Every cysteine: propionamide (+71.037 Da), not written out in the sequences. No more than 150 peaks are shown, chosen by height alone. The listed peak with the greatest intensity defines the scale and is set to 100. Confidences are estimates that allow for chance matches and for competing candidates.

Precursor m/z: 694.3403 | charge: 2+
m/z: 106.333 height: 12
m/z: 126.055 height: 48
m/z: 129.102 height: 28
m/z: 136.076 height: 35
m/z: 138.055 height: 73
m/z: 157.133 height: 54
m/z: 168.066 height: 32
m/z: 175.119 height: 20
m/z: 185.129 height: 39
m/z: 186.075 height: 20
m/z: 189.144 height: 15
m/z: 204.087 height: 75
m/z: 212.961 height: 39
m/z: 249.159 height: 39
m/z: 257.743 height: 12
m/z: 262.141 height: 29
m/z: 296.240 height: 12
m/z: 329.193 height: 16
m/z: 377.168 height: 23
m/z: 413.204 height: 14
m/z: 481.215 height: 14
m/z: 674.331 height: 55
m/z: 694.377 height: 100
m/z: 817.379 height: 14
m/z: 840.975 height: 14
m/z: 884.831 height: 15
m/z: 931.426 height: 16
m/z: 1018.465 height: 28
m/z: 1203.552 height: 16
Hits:
- ALGQSQEPSLN[+0.9840]DK, secure
PTMs: deamidation on N11
Molecular formula: C57H94N16O24
Theoretical neutral mass: 1386.6627 Da
Mass error: +2.4 ppm
Matched intensity: 33%
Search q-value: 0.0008
Protein match: Na(+)/H(+) exchange regulatory cofactor NHE-RF3 (PDZK1, Q3T0X8)
Location: 104-116
Taxon: Bos taurus
Precursor neutral mass: 1386.666 Da
Order not shown by the fragments: A1-L2, G3-Q4, Q6-E7, P8-L10, D12-K13
What each peak is: y1-H2O = 129.102 | a2 = 157.133 | b2 = 185.129 | y2 = 262.141 | y3 = 377.168 | int. PSLN[+0.9840] = 413.204 | y6 = 674.331 | y8 = 931.426 | y9 = 1018.465 | y11 = 1203.552

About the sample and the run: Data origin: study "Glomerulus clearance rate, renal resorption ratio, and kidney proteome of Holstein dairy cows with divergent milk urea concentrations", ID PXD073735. The sample was sourced from Bos taurus. Experimental condition: strain: German Holstein; material: kidney cortex and medulla; medium: total mixed ration, 15% crude protein. Proteolysis: trypsin. Acquisition was done on Q Exactive HF.